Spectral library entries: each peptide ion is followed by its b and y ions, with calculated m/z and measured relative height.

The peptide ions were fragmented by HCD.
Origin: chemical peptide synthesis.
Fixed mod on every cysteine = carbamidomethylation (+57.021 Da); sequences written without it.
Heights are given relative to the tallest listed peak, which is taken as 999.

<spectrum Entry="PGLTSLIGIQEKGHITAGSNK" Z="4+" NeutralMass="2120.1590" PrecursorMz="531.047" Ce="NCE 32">
<Mz>147.113 155.081 261.156 268.166 338.189 345.693 348.188 369.213 405.209 414.222 423.890 442.733 456.245 461.584 476.246 477.937 480.592 506.780 515.631 518.286 549.314 555.981 569.329 571.302 577.294 584.992 592.000 618.674 635.331 675.376 682.413 690.378 691.873 716.401 720.384 739.435 776.926 827.437 833.468 876.984 884.458 927.508 1012.553 1141.596 1269.655</Mz>
<height>179 252 105 158 21 21 42 137 168 32 42 32 168 42 242 74 147 84 11 137 32 21 368 147 494 32 11 42 305 63 53 147 189 158 999 137 284 42 63 74 126 53 53 32 21</height>
<assignment>"y1" "b2" "y2" "b3" "y10+++" "y7++" "y3" "b4" "y4" "y8++" "y12+++" "y9++" "b5" "y13+++" "y5" "b14+++" "y14+++" "y10++" "b15+++" "y15+++" "b16+++" "y16+++" "b6" "y11++" "y6" "y17+++" "b18+++" "y18+++" "y12++" "y20+++" "b7" "y7" "y13++" "b14++" "y14++" "b8" "y15++" "y8" "y16++" "y17++" "y9" "y18++" "y10" "y11" "y12"</assignment>
</spectrum>

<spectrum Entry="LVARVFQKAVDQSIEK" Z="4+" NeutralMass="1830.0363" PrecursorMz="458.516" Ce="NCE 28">
<Mz>147.113 213.160 276.155 389.239 476.271 507.316 509.282 540.302 573.325 604.330 614.364 719.357 818.425 889.463</Mz>
<height>110 90 50 30 70 20 30 999 739 50 30 80 90 70</height>
<assignment>"y1" "b2" "y2" "y3" "y4" "b9++" "y9++" "y14+++" "y15+++" "y5" "b11++" "y6" "y7" "y8"</assignment>
</spectrum>

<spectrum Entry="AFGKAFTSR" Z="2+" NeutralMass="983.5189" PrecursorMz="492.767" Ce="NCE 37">
<Mz>175.119 219.113 262.151 276.134 355.203 363.199 383.714 404.229 457.248 510.267 581.304 709.399 766.421 913.489</Mz>
<height>110 140 40 20 80 110 120 60 150 380 999 120 689 40</height>
<assignment>"y1" "b2" "y2" "b3" "y6++" "y3" "y7++" "b4" "y8++" "y4" "y5" "y6" "y7" "y8"</assignment>
</spectrum>